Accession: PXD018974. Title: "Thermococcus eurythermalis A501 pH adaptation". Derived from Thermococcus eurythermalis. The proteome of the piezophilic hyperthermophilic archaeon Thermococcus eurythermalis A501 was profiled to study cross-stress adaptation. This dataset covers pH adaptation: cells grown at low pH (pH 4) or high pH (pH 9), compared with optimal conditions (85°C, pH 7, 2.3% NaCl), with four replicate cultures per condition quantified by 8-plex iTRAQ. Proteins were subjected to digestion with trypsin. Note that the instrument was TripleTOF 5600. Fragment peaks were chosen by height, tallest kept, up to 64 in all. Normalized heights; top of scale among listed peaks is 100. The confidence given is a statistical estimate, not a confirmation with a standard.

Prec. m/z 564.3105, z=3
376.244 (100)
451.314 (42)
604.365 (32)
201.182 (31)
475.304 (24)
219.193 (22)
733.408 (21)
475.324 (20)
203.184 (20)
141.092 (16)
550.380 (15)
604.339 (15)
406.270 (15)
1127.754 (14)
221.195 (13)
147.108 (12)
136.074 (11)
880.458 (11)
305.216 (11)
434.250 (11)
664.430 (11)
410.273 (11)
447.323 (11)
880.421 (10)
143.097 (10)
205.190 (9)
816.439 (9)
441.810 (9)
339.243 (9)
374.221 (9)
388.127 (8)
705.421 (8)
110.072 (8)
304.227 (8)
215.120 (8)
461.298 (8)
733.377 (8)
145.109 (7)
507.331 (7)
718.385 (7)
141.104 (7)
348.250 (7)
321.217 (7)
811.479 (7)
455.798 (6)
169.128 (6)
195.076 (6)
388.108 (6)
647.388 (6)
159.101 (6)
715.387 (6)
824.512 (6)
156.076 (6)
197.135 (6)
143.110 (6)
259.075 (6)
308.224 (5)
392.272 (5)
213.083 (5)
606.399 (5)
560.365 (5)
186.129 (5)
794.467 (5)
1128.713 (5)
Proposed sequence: (itraq8)-AVEEM(ox)FNVK(itraq8)
Match probability: 99%
Modifications: an iTRAQ 8-plex tag on the N-terminus, oxidation on M5 and an iTRAQ 8-plex tag on K9 | Chemical formula: C61[13C]14H123N17[15N]2O22S | Intensity explained: 39% | Cleavages seen: 8 of 8 | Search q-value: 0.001 | Neutral mass: 1689.910 Da
Marked peaks:
376.244 b1
451.314 y1
604.365 b3
733.408 b4
475.324 b2
550.380 y2
664.430 y3
447.323 a2
880.421 b5
816.439 b5-CH4SO
348.250 a1
811.479 y4
647.388 y3-NH3
715.387 b4-H2O
794.467 y4-NH3